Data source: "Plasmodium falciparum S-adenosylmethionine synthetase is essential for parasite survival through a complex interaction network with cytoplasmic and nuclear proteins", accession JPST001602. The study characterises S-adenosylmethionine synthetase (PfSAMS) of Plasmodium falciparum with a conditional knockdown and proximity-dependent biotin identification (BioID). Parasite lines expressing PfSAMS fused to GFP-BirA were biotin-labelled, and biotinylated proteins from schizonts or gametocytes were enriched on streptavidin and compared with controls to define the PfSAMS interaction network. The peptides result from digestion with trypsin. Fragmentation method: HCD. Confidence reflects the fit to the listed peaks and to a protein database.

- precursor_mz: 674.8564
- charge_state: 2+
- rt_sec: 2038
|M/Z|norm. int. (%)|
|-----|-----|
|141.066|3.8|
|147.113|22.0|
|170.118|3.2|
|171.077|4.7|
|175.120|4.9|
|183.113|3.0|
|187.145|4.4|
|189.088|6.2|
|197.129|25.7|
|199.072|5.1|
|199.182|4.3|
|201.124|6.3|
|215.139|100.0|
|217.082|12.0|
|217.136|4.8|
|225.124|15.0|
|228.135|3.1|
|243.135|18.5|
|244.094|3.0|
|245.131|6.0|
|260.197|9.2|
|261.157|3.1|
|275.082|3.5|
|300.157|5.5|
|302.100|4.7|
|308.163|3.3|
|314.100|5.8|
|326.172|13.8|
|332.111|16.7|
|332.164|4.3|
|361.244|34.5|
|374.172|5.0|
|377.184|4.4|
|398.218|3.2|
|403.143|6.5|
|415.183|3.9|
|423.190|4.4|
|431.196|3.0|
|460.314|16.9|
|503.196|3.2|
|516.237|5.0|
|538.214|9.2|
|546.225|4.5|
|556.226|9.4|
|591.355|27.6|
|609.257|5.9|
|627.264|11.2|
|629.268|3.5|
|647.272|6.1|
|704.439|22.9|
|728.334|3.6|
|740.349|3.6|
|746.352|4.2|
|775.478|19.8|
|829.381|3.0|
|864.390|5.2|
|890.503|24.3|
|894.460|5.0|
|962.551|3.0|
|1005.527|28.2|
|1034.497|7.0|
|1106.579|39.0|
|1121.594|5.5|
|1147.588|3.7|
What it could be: {"ELTDDALMVTLK": "firm"}
Modifications: none; Elemental formula: C58H101N13O21S; Error: +2.0 ppm; Cleavages seen: 10 of 11; Precursor neutral mass: 1347.698 Da; Order taken from the database: E1-L2
Ion assignments:
y1 +K 147.113
y2 +L 260.197
y3 +T 361.244
y4 +V 460.314
y5 +M 591.355
y6 +L 704.439
y7 +A 775.478
y8 +D 890.503
y9 +D 1005.527
y10 +T 1106.579
b2 +EL 243.135
b2-H2O 225.124
b3-H2O 326.172
b5-H2O 556.226
b6-H2O 627.264
b7-H2O 740.349
a2 215.139
internal VT-H2O 183.113
internal TD-CO 189.088
internal TD-H2O 199.072
internal VT 201.124
internal TD 217.082
internal LM-CO 217.136
internal LM 245.131
internal DAL 300.157
internal DDA 302.100
internal TDD-H2O 314.100
internal TDD 332.111
internal MVT 332.164
internal DDAL 415.183
internal DALM 431.196